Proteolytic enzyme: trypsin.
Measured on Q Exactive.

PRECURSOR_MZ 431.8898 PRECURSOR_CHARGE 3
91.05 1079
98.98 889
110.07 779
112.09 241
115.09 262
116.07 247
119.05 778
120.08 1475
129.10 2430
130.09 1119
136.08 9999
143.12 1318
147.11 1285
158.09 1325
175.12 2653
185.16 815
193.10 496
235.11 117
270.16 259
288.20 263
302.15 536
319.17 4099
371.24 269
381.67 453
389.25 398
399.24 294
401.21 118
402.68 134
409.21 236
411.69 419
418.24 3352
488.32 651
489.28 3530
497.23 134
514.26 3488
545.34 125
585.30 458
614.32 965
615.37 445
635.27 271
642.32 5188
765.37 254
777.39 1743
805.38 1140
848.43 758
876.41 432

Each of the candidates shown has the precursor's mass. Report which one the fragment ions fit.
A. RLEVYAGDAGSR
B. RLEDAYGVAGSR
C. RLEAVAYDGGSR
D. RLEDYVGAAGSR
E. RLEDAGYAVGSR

The answer is RLEDAGYAVGSR, option E.

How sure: 0.99
Marked peaks:
112.09,R-NH3 immonium
136.08,Y immonium
158.09,y1-NH3
175.12,y1
235.11,int(YA)
302.15,y3-NH3
319.17,y3
371.24,a3
399.24,b3
401.21,y4-NH3
418.24,y4
489.28,y5
497.23,b4-NH3
514.26,b4
585.30,b5
614.32,a6
642.32,b6
777.39,a7
805.38,b7
848.43,a8
876.41,b8